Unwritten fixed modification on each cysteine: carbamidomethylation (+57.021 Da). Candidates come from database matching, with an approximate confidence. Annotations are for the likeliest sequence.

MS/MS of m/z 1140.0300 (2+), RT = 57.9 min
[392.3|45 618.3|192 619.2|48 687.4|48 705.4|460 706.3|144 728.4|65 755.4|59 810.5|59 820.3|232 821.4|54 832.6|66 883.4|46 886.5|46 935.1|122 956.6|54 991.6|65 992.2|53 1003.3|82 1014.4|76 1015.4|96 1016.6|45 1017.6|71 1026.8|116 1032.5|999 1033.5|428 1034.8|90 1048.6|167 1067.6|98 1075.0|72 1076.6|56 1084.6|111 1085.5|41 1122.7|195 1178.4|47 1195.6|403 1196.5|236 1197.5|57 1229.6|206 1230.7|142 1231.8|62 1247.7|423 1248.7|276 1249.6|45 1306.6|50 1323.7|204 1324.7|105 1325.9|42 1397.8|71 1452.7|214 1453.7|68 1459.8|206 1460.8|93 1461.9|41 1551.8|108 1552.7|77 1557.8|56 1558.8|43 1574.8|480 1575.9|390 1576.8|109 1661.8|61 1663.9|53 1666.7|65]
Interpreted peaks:
- 392.3: y3 +NMK
- 618.3: y5 +PE
- 705.4: y6 +S
- 820.3: y7 +D
- 1032.5: y9 +PD
- 1195.6: y10 +Y
- 1323.7: y11 +K
- 1452.7: y12 +E
- 1551.8: y13 +V
- 1666.7: y14 +D
- 991.6: y17^2 +NSN
- 728.4: b7
- 956.6: b9 +VE
- 1084.6: b10 +K
- 1247.7: b11 +Y
- 1459.8: b13 +PD
- 1574.8: b14 +D
- 1661.8: b15 +S
- 687.4: y6-H2O
- 1014.4: y9-H2O
- 1015.4: y9-NH3
- 1178.4: y10-NH3
- 1306.6: y11-NH3
- 810.5: b8-NH3
- 1067.6: b10-NH3
- 1229.6: b11-H2O
- 1557.8: b14-NH3
- 619.2: y5 M+1
- 706.3: y6 M+1
- 821.4: y7 M+1
- 1033.5: y9 M+1
- 1085.5: b10 M+1
- 1196.5: y10 M+1
- 1248.7: b11 M+1
- 1324.7: y11 M+1
- 1453.7: y12 M+1
- 1460.8: b13 M+1
- 1552.7: y13 M+1
- 1558.8: b14-NH3 M+1
- 1575.9: b14 M+1
Possible sequences:
1. IAINSNDVEKYPDDSPENMK (prob. 99%)
Chemical formula: C96H151N25O37S | Monoisotopic mass: 2278.0423 Da | Error: +1.4 ppm | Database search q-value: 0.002 | Protein's organism: Thermaerobacillus caldiproteolyticus | Measured neutral mass: 2278.045 Da | Stretches of unproven order: I1-I3, N4-N6, P12-D13, P16-E17, N18-K20

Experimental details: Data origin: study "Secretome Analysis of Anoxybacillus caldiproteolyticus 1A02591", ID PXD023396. This sample is of Thermaerobacillus caldiproteolyticus origin. Recorded for this sample: strain: 1A02591; material: culture supernatant (secretome); medium: casein medium (0.3% casein, 0.2% yeast extract, artificial seawater, pH 7.5); time: 12 h growth at 55°C; extract: TCA/acetone precipitated proteins, trypsin digest; genome: JAEILW000000000. The enzyme used for digestion was trypsin. Note that the data were acquired on LTQ Orbitrap Elite with CID fragmentation. Low-resolution MS/MS; allow 0.5 m/z on fragment masses.